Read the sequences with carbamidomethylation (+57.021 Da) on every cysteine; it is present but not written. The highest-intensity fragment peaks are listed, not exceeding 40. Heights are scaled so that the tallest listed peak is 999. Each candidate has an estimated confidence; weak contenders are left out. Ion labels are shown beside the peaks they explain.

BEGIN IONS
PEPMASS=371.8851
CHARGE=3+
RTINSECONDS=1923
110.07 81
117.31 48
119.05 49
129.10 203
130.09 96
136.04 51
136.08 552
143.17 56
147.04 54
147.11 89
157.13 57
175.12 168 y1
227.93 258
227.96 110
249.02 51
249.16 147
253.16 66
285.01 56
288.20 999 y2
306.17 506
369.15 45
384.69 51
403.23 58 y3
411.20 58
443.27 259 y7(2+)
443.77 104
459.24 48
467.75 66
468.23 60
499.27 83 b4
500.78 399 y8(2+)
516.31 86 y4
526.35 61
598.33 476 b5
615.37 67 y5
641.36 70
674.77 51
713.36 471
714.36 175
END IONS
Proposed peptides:
#1 LDNRVIDLR | very strong, 99%
PTMs: none
Formula: C47H84N16O15
Calculated mass: 1112.6302 Da
Mass error: +2.9 ppm
Bond coverage: 7 of 8
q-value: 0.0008
Neutral mass: 1112.633 Da

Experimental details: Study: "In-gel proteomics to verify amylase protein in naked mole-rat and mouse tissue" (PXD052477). Species listed for the study: Mus musculus and Heterocephalus glaber. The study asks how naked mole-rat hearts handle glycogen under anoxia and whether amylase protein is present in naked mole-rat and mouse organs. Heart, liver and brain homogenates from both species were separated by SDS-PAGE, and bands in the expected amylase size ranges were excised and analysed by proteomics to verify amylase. The sample: extract: in-gel tryptic digest. The peptides come from proteins digested with trypsin. Measured on Orbitrap Exploris 480 (HCD).